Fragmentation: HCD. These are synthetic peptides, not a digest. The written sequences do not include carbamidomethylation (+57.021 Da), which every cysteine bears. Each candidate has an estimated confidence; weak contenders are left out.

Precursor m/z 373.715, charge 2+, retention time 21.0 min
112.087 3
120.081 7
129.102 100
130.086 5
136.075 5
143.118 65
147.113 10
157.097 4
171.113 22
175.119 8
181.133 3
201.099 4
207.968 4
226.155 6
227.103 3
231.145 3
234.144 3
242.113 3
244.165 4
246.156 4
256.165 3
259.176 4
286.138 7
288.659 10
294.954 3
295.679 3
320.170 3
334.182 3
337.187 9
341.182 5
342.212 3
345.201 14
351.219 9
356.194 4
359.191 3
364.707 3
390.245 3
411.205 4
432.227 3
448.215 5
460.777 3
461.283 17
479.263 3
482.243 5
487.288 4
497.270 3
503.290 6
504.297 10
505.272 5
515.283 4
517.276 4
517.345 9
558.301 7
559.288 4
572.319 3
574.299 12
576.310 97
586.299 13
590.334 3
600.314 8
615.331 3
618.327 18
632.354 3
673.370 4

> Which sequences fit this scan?
1) GLDARSK (90%)

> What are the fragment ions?
immonium R-NH3 112.087 | y1-H2O 129.102 | y1-NH3 130.086 | a2 143.118 | y1 147.113 | b2 171.113 | y4++ 231.145 | y2 234.144 | b3 286.138 | y5++ 288.659 | y6++ 345.201 | prec-H2O++ 364.707 | y3 390.245 | y4 461.283 | y5-H2O 558.301 | y5-NH3 559.288 | y5 576.310 | b6 600.314

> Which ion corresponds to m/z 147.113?
Ion: y1. m/z: 147.113. Corresponds to the last residue (K), charge 1+.

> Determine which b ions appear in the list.
b2, b3 and b6.